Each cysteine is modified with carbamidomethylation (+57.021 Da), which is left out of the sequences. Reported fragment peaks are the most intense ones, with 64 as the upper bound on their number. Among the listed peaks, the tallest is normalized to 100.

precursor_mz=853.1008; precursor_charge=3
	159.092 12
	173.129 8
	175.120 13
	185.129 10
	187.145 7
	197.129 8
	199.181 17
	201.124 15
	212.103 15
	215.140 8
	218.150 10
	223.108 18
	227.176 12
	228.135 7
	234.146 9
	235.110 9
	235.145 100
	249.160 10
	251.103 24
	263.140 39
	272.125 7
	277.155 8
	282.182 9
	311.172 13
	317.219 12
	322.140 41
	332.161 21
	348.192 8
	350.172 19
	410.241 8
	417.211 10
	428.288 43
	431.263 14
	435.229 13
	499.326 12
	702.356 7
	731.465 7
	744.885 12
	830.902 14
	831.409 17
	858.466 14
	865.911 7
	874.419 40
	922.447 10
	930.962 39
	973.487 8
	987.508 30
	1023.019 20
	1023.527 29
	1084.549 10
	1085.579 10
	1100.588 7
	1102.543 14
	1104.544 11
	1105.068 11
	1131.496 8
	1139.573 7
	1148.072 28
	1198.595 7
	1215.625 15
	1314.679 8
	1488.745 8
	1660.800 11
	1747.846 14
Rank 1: unidentified
Neutral mass: 2556.281 Da

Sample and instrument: The digesting enzyme was trypsin. The mass spectrometer used for acquisition was Q Exactive.